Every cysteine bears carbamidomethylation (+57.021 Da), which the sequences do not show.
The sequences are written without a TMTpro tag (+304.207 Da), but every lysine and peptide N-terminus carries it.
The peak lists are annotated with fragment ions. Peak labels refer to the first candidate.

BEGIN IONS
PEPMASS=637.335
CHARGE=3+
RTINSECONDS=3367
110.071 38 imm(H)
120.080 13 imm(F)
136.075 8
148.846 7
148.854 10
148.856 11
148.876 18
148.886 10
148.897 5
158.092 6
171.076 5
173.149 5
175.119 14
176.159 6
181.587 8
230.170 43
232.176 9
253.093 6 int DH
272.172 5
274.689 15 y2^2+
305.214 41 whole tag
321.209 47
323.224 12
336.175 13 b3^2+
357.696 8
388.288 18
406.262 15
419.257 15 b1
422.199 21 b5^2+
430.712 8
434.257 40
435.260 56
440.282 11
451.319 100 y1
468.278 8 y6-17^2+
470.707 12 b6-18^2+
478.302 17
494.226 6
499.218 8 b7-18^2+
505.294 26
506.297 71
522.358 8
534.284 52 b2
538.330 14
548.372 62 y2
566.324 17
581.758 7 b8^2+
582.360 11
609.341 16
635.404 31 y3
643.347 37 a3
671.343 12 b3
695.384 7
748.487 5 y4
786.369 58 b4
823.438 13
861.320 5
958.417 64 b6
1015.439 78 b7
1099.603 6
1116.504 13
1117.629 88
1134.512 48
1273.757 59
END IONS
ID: NDHN[+0.9840]GDGFISPK
Chance of being right: 99%
Modified residues: deamidation on N4
Intensity explained: 46%
Source protein: Peptidyl-prolyl cis-trans isomerase FKBP7 (Fkbp7, O54998)
Protein's organism: Mus musculus
Stretches of unproven order: none

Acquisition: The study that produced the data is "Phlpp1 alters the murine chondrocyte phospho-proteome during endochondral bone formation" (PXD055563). Sample organism: Mus musculus. Cleaved with trypsin. The measurements were made on Orbitrap Fusion Lumos.